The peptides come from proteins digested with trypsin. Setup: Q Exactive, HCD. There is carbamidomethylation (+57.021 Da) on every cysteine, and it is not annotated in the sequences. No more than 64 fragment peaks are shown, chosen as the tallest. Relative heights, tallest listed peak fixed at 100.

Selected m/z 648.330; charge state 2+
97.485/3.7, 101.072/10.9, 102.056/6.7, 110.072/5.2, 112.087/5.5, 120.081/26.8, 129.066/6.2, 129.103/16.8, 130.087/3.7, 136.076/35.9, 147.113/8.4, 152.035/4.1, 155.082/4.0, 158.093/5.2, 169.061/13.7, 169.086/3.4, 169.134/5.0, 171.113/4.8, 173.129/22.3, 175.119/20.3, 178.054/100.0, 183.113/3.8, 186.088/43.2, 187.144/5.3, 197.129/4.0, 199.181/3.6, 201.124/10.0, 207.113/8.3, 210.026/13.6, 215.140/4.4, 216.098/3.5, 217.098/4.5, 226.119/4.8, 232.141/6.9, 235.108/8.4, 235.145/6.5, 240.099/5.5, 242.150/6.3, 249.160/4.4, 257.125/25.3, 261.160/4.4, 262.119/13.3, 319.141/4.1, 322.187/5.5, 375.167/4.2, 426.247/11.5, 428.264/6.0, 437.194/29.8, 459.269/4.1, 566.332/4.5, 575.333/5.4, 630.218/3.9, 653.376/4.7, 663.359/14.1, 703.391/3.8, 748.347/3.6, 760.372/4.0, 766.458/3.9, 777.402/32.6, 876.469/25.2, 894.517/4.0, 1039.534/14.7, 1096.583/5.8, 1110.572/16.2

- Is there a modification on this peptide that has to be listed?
  Modifications to report: none.

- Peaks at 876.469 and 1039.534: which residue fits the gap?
  Difference 163.065, in line with tyrosine (Y) (residue mass 163.063).

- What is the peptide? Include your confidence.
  {"GQAYVNGFNLGR": "99%"}

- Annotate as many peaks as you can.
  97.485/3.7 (none), 101.072/10.9 (immonium Q), 102.056/6.7 (none), 110.072/5.2 (none), 112.087/5.5 (immonium R-NH3), 120.081/26.8 (immonium F), 129.066/6.2 (none), 129.103/16.8 (none), 130.087/3.7 (none), 136.076/35.9 (immonium Y), 147.113/8.4 (none), 152.035/4.1 (none), 155.082/4.0 (none), 158.093/5.2 (a2), 169.061/13.7 (b2-NH3), 169.086/3.4 (none), 169.134/5.0 (none), 171.113/4.8 (internal LG), 173.129/22.3 (none), 175.119/20.3 (y1), 178.054/100.0 (none), 183.113/3.8 (none), 186.088/43.2 (b2), 187.144/5.3 (none), 197.129/4.0 (none), 199.181/3.6 (none), 201.124/10.0 (none), 207.113/8.3 (internal AY-CO), 210.026/13.6 (none), 215.140/4.4 (none), 216.098/3.5 (none), 217.098/4.5 (none), 226.119/4.8 (none), 232.141/6.9 (y2), 235.108/8.4 (internal AY), 235.145/6.5 (none), 240.099/5.5 (b3-NH3), 242.150/6.3 (none), 249.160/4.4 (none), 257.125/25.3 (b3), 261.160/4.4 (none), 262.119/13.3 (internal FN), 319.141/4.1 (internal NGF), 322.187/5.5 (none), 375.167/4.2 (none), 426.247/11.5 (none), 428.264/6.0 (none), 437.194/29.8 (none), 459.269/4.1 (y4), 566.332/4.5 (none), 575.333/5.4 (none), 630.218/3.9 (none), 653.376/4.7 (none), 663.359/14.1 (y6), 703.391/3.8 (none), 748.347/3.6 (none), 760.372/4.0 (y7-NH3), 766.458/3.9 (none), 777.402/32.6 (y7), 876.469/25.2 (y8), 894.517/4.0 (none), 1039.534/14.7 (y9), 1096.583/5.8 (none), 1110.572/16.2 (y10)

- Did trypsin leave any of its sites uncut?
  No.

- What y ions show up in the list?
  y1, y2, y4, y6, y7, y8, y9 and y10.